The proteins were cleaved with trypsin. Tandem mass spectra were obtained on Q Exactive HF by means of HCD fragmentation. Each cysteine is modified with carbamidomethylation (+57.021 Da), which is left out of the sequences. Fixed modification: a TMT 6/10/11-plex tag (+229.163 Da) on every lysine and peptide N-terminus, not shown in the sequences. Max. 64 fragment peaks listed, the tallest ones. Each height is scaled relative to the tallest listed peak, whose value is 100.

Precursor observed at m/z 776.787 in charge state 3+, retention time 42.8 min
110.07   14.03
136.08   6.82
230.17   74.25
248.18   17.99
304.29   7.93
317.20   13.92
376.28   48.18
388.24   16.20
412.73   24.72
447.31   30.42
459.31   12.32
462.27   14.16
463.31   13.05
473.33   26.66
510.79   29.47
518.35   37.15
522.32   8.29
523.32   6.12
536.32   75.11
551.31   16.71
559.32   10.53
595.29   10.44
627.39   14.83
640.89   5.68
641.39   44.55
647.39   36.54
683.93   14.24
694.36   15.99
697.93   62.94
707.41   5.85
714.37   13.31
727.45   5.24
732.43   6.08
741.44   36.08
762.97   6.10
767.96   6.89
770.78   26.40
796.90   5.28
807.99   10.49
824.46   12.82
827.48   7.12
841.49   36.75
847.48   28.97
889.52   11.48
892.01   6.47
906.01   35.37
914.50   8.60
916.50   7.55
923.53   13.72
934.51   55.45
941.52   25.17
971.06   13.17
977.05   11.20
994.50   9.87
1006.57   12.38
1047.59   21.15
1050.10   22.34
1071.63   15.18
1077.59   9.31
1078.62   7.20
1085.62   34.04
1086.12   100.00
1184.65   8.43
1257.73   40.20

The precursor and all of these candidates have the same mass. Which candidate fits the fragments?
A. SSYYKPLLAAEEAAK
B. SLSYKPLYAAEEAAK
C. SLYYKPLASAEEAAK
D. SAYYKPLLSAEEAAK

Option D.

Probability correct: 0.99
Marked peaks:
376.28 → y1+ +K
447.31 → y2+ +A
518.35 → y3+ +A
647.39 → y4+ +E
847.48 → y6+ +AE
934.51 → y7+ +S
1047.59 → y8+ +L
1257.73 → y10+ +PL
807.99 → y11++ +K
889.52 → y12++ +Y
971.06 → y13++ +Y
1006.57 → y14++ +A
317.20 → b1+ +S
388.24 → b2+ +A
551.31 → b3+ +Y
714.37 → b4+ +Y
1071.63 → b5+ +K
536.32 → b5++
641.39 → b7++ +PL
697.93 → b8++ +L
741.44 → b9++ +S
841.49 → b11++ +AE
906.01 → b12++ +E
941.52 → b13++ +A
916.50 → y7-H2O+
767.96 → b10-H2O++
770.78 → precursor-H2O+++
136.08 → immonium Y
230.17 → intact tag